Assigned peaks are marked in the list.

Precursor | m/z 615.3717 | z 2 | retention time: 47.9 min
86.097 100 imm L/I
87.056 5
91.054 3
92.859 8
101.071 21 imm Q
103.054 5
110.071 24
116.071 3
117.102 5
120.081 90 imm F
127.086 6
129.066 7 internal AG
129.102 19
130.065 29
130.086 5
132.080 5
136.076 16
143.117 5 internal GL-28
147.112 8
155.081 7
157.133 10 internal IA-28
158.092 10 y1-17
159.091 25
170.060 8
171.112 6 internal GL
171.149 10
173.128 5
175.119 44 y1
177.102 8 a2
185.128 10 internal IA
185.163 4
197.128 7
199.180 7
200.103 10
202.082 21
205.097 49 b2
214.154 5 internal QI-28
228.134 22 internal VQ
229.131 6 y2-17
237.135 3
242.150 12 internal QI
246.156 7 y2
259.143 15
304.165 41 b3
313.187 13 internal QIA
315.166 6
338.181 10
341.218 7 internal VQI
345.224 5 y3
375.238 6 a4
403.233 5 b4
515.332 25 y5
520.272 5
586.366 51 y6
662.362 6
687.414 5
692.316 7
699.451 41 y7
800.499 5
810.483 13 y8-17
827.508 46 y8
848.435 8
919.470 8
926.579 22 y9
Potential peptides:
#1 FGVVQIAGLVAR - very strong
PTMs: none; Molecular formula: C57H96N16O14; Calculated monoisotopic mass: 1228.7292 Da; Share of listed intensity explained: 68%; Bonds covered: 9 of 11; Residues the ladder does not order: F1-G2, G8-L9

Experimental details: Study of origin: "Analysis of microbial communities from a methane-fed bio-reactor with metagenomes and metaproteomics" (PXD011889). Urea lysis with sonication, reduction/alkylation, two-step trypsin digestion, high-pH reverse-phase fractionation pooled into four fractions; nanoLC (EASY-nLC 1000) C18 gradient, NSI, Q Exactive Plus data-dependent MS/MS (top 20). Conditions of this sample: organism: bioreactor microbial community (Methylocystis, Pseudoxanthomonas, Meiothermus); treatment: methane with selenate as electron acceptor. Enzymatic digestion was performed using trypsin. Note that the data were acquired on Q Exactive Plus with HCD fragmentation.